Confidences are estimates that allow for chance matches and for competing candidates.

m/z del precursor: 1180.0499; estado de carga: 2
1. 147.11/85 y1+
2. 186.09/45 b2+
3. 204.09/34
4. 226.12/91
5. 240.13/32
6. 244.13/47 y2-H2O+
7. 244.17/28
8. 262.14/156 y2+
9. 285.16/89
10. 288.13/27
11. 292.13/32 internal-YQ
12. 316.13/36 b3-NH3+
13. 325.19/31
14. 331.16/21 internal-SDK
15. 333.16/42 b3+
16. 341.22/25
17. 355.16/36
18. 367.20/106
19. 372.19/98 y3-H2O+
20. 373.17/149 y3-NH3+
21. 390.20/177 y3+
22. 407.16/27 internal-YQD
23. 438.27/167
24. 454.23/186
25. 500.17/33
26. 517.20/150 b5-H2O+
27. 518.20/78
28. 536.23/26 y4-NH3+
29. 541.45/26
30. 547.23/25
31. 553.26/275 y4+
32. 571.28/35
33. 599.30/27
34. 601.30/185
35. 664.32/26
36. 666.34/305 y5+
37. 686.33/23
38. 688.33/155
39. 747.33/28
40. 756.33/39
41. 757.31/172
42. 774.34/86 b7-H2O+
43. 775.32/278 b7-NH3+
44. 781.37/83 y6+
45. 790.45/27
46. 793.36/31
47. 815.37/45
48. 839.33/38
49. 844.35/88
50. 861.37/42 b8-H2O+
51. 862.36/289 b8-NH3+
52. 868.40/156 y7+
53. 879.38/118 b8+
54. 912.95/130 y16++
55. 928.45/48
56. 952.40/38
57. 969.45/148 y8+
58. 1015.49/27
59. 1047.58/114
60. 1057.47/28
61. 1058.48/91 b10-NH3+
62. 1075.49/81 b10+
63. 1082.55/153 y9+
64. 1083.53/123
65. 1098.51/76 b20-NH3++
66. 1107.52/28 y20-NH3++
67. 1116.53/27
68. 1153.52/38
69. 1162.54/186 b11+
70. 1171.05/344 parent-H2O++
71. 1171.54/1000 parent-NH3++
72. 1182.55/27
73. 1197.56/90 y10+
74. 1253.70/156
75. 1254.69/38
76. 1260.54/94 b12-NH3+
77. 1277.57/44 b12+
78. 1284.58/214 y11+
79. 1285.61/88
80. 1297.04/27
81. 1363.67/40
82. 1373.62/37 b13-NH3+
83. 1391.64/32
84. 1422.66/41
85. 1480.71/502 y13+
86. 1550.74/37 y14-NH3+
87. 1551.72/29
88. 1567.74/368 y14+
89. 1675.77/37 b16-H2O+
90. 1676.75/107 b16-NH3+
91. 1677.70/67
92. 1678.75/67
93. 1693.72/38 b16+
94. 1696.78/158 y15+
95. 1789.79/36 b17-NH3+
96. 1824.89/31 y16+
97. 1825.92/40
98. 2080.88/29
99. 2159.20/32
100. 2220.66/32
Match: QGFSDKESPVSDLTSDLYQDK, 99%
PTMs: none | Elemental formula: C101H155N25O40 | Monoisotopic mass: 2358.0863 Da | Intensity explained: 68% | Order not fixed by the main ion series: Q1-G2, S4-D5, P9-V10

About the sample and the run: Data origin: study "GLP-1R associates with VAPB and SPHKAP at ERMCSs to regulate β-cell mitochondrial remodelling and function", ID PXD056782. Species: Rattus norvegicus. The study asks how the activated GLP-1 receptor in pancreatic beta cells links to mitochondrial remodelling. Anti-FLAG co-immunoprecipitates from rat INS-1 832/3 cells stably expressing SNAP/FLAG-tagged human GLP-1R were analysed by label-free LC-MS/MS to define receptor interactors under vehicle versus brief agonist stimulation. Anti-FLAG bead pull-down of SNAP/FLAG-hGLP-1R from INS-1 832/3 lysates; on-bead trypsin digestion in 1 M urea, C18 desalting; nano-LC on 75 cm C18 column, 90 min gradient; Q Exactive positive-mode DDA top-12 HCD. Experimental condition: material: beta cell line (insulinoma cells); extract: anti-FLAG co-immunoprecipitate, on-bead tryptic digest. Digestion protease: trypsin. Setup: Q Exactive, HCD.